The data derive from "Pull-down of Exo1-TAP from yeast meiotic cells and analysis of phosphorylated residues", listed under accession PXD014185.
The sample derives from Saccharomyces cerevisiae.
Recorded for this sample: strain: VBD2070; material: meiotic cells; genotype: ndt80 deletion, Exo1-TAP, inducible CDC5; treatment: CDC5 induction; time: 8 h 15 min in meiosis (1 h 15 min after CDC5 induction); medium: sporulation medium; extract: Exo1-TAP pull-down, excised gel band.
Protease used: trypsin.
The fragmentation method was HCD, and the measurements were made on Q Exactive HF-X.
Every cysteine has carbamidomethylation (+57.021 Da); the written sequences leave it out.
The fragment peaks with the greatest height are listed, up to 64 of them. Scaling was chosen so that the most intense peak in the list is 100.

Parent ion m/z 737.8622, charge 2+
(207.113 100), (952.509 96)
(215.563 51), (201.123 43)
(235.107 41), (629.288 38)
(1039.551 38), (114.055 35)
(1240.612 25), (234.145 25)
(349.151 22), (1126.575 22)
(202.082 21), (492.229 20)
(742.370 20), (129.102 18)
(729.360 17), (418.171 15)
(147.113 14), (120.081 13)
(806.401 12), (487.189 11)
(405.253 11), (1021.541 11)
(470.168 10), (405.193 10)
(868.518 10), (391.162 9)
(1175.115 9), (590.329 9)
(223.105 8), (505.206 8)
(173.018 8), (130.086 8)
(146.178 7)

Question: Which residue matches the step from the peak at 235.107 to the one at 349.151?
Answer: The difference is 114.044, which corresponds to asparagine (N), residue mass 114.043.

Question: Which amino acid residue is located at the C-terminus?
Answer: Lysine (K).

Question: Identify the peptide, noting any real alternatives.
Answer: SFNSSPILHEESK
ID confidence: 99%

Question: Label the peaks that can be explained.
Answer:
m/z 147.113: y1
m/z 234.145: y2
m/z 492.229: y4
m/z 629.288: y5
m/z 742.370: y6
m/z 952.509: y8
m/z 1039.551: y9
m/z 1126.575: y10
m/z 1240.612: y11
m/z 235.107: b2
m/z 349.151: b3
m/z 129.102: y1-18
m/z 130.086: y1-17
m/z 1021.541: y9-18
m/z 418.171: b4-18
m/z 505.206: b5-18
m/z 207.113: a2
m/z 202.082: NS internal
m/z 590.329: PILHE internal
m/z 120.081: F immonium

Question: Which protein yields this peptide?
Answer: Exodeoxyribonuclease 1 (EXO1, P39875), residues 660 to 672.

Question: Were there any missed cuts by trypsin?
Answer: None present.